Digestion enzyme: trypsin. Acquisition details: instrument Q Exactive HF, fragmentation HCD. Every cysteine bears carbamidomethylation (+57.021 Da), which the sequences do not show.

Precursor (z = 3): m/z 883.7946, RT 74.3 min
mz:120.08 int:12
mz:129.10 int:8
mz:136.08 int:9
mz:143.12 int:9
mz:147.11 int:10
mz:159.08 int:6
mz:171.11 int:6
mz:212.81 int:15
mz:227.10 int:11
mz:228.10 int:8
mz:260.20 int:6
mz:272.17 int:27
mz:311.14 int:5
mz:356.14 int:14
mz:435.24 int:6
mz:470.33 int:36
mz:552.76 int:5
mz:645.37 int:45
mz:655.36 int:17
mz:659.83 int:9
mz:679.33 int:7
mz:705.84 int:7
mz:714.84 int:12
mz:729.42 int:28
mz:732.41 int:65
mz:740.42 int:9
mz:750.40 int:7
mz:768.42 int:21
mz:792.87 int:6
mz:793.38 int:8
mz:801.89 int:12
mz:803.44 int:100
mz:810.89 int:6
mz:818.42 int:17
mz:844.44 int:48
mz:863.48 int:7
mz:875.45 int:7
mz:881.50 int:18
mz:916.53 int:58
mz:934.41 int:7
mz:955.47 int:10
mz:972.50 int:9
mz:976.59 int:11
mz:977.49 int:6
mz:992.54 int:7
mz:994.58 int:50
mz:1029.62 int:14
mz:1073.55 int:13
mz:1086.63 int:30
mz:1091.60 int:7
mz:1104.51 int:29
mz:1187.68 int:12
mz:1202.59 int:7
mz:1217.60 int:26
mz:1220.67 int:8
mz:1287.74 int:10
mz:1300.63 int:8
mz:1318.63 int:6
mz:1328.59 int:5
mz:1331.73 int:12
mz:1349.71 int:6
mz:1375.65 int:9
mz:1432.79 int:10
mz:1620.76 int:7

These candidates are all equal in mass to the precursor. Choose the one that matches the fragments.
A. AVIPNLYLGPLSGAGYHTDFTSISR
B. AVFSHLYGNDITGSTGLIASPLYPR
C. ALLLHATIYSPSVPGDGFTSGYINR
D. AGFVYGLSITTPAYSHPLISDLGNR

B, peptide AVFSHLYGNDITGSTGLIASPLYPR.

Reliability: 99%
Explained peaks: {"120.08": "imm F", "136.08": "imm Y", "143.12": "a2+", "159.08": "int TG", "171.11": "b2+", "272.17": "y2+", "435.24": "y3+", "552.76": "b10++", "645.37": "y5+", "655.36": "b6+", "659.83": "b12++", "679.33": "b13-H2O++", "732.41": "y6+", "801.89": "b16-H2O++", "803.44": "y7+", "810.89": "b16++", "818.42": "b7+", "875.45": "b8+", "916.53": "y8+", "1029.62": "y9+", "1086.63": "y10+", "1104.51": "b10+", "1187.68": "y11+", "1217.60": "b11+", "1300.63": "b12-H2O+", "1318.63": "b12+", "1331.73": "y13+", "1375.65": "b13+", "1432.79": "y14+", "1620.76": "b16+"}